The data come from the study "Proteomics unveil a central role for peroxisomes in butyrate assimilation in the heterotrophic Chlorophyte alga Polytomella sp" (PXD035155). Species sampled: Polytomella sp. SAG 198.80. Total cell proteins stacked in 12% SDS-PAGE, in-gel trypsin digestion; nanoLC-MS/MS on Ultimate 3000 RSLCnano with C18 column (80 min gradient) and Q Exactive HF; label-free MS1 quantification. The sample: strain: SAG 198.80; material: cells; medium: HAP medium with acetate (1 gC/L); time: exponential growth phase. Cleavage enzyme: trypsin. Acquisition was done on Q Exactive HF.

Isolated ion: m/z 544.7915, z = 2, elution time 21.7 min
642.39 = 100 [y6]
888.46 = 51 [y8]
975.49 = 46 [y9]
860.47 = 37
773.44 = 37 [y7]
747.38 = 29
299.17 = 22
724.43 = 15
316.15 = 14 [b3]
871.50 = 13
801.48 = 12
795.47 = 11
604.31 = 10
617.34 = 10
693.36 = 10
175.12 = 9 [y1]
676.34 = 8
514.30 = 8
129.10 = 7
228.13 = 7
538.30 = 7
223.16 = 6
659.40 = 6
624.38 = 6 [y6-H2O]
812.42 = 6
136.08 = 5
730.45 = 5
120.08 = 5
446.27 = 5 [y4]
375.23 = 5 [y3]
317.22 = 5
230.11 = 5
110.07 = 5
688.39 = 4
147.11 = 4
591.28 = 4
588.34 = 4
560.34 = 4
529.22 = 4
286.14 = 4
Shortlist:
#1 LSDMPVAISR	99%
Molecular formula: C46H81N13O15S | Monoisotopic mass: 1087.5696 Da | Precursor error: -1.0 ppm | Bond coverage: 7 of 9